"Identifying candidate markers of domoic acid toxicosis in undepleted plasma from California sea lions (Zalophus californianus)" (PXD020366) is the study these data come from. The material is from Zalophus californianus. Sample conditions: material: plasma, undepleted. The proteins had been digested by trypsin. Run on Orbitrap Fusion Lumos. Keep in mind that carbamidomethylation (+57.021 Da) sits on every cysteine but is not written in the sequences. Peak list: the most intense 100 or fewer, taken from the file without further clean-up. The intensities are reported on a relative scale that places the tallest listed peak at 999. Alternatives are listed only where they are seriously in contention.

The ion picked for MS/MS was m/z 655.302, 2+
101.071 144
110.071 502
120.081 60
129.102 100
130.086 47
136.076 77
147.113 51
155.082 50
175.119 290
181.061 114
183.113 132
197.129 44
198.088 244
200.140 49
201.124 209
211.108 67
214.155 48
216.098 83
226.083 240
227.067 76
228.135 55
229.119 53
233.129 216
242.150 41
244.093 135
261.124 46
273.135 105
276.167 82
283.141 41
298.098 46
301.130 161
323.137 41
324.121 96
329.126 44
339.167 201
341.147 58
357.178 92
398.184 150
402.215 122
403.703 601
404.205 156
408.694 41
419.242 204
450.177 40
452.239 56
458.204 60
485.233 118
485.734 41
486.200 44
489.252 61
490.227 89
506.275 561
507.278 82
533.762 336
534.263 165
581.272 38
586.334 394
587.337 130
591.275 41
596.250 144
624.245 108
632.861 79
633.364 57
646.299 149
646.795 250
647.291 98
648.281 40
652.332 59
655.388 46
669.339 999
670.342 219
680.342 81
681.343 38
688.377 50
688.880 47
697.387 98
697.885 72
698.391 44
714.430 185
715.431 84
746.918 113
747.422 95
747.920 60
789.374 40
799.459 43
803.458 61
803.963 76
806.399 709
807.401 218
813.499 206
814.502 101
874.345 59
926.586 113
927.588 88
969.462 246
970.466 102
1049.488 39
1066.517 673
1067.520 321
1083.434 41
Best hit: QDPYHYSPFR
Probability: 0.99
PTMs: none
Calculated mass: 1308.5887 Da
Explained intensity: 66%
Backbone bonds with an ion: 8 of 9
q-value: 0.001
Protein's organism: Zalophus californianus
Labelled peaks:
175.119	y1 +R
419.242	y3 +PF
506.275	y4 +S
669.339	y5 +Y
806.399	y6 +H
403.703	y6^2
969.462	y7 +Y
485.233	y7^2
1066.517	y8 +P
533.762	y8^2
591.275	y9^2 +D
244.093	b2 +QD
341.147	b3 +P
402.215	y3-NH3
489.252	y4-NH3
789.374	y6-NH3
1049.488	y8-NH3
226.083	b2-H2O
227.067	b2-NH3
323.137	b3-H2O
324.121	b3-NH3
486.200	b4-H2O
624.245	b5-NH3
874.345	b7-NH3
101.071	a1
216.098	a2
646.299	p-H2O^2
646.795	p-NH3^2
233.129	int PY-CO
261.124	int PY
273.135	int YH-CO
301.130	int YH
398.184	int PYH
648.281	int PYHYS
110.071	immonium H
120.081	immonium F
136.076	immonium Y
404.205	y6^2 13C
485.734	y7^2 13C
507.278	y4 13C
534.263	y8^2 13C
647.291	p-NH3^2 13C
670.342	y5 13C
807.401	y6 13C
970.466	y7 13C
1067.520	y8 13C